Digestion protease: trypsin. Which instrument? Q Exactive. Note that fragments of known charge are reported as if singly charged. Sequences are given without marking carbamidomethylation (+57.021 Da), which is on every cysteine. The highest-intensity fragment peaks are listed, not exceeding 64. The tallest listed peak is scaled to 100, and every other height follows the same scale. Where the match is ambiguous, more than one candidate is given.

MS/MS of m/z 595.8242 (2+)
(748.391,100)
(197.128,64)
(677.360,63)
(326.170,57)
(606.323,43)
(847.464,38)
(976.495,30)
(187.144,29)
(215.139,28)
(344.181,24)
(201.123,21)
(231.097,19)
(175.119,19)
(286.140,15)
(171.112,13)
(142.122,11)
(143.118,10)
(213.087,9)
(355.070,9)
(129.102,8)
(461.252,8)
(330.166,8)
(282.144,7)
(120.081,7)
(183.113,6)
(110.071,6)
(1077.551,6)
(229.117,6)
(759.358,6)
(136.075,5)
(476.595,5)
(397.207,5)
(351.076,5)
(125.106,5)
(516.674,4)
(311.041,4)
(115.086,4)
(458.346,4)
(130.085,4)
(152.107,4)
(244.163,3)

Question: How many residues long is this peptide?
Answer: Number of residues: 12.

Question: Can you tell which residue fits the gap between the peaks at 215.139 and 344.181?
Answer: Difference 129.042, in line with glutamine (Q) with deamidation (residue mass 129.043).

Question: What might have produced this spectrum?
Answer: LTQ[+0.9840]VAAGSSSIR (confident)

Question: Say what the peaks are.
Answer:
143.118	int VA-CO
171.112	int VA
175.119	y1+
183.113	int SI-H2O
187.144	a2+
197.128	b2-H2O+
201.123	int SI
213.087	int TQ[+0.9840]-H2O
215.139	b2+
229.117	int Q[+0.9840]V
231.097	int TQ[+0.9840]
326.170	b3-H2O+
330.166	int TQ[+0.9840]V
344.181	b3+
606.323	y6+
677.360	y7+
748.391	y8+
847.464	y9+
976.495	y10+
1077.551	y11+

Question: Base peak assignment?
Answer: The peak at m/z 748.391 comes from y8+, that is, the last 8 residues (AAGSSSIR), charge 1+.

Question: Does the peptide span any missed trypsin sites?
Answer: Count: 0.

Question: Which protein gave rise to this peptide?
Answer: Phycobiliprotein ApcE (apcE, P28035, Synechococcus sp.), residues 518 to 529.